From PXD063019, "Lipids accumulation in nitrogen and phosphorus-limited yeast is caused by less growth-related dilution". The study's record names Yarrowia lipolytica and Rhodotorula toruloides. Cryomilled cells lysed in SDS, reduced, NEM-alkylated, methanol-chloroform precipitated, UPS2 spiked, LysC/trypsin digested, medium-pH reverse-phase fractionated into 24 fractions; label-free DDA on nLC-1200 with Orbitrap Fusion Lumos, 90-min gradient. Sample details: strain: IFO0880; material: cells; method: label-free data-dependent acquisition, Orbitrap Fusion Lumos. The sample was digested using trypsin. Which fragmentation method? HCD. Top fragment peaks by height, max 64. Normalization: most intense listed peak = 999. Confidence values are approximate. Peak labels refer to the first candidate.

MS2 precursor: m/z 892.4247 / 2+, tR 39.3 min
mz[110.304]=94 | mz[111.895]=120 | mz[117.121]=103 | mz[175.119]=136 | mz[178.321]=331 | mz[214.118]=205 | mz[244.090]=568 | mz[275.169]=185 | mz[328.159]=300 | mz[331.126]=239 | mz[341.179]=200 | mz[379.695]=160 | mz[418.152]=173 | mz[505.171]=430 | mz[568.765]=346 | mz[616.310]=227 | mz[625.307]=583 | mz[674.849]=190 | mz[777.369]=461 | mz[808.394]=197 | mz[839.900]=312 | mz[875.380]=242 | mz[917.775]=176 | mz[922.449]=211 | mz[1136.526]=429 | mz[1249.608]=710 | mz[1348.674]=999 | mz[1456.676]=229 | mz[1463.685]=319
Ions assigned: 1456.676 y14, 214.118 b2, 328.159 b3, 1136.526 b11, 568.765 b11++, 1249.608 b12, 625.307 b12++, 1348.674 b13, 674.849 b13++, 1463.685 b14, 839.900 b16++, 418.152 y4-H2O, 616.310 b12-H2O++, 244.090 int DQ, 341.179 int PDK
Peptide matches:
1) VNNPDKPDAANLVDQSS (0.90)
Modifications: none; Molecular formula: C73H118N22O30; Theoretical neutral mass: 1782.8384 Da; Explained intensity: 65%; Bonds covered: 7 of 16; Protein match: Peptidase S9, prolyl oligopeptidase (FGENESH: predicted gene_3.39, A0A0K3CAQ3); Residues: 220-236; Taxon: Rhodotorula toruloides; Observed mass: 1782.835 Da; Specificity: one end was not made by the enzyme